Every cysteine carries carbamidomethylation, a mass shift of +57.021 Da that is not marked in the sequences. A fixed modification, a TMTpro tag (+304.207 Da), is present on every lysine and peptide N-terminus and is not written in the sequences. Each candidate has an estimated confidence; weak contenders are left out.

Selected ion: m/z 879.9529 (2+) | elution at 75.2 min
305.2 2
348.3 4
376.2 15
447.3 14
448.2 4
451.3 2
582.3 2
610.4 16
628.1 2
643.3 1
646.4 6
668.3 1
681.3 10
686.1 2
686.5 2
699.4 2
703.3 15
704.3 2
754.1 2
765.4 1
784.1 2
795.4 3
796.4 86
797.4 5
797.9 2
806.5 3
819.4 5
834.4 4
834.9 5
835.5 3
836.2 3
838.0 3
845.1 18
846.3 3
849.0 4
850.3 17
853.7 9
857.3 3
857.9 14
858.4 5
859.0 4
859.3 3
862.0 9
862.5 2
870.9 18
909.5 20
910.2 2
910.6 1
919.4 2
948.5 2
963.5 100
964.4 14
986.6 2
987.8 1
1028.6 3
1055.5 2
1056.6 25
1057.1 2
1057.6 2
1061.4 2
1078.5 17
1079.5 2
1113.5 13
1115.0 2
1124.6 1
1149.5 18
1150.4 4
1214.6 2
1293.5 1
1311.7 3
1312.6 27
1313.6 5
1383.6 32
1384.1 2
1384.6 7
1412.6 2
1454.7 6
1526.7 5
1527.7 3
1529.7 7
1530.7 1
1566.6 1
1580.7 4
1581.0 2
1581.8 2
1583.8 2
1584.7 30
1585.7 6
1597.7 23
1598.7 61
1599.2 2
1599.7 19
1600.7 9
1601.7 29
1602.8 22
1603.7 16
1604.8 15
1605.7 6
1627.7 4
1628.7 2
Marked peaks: [(448.2, "y4"), (646.4, "y6 +PT"), (703.3, "y7 +G"), (850.3, "y8 +F"), (963.5, "y9 +L"), (1078.5, "y10 +D"), (1149.5, "y11 +A"), (1312.6, "y12 +Y"), (1383.6, "y13 +A"), (376.2, "b1 +A"), (447.3, "b2 +A"), (610.4, "b3 +Y"), (681.3, "b4 +A"), (796.4, "b5 +D"), (909.5, "b6 +L"), (1056.6, "b7 +F"), (1113.5, "b8 +G"), (1311.7, "b10 +PT"), (1412.6, "b11 +T"), (1584.7, "b13 +GD"), (348.3, "a1"), (582.3, "a3"), (1028.6, "a7"), (870.9, "precursor-H2O^2+"), (704.3, "y7 isotope"), (797.4, "b5 isotope"), (964.4, "y9 isotope"), (1079.5, "y10 isotope"), (1150.4, "y11 isotope"), (1313.6, "y12 isotope"), (1585.7, "b13 isotope")]
Proposed peptide: AAYADLFGPTTGDR
Assignment confidence: confident
Also possible: none close
Chemical formula: C72[13C]7H120N18[15N]2O25
Calculated mass: 1757.8909 Da
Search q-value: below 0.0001
Protein match: Urease subunit alpha (ureC, A0ABY3WQR6)
Taxon: Streptomyces formicae
Observed mass: 1757.891 Da
Order not shown by the fragments: P9-T10, G12-D13

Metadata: Taxonomy: Streptomyces formicae. The protease here was trypsin. Fragment spectra were generated by CID and measured on Orbitrap Eclipse. Fragments were measured at unit resolution, so match them within 0.5 m/z.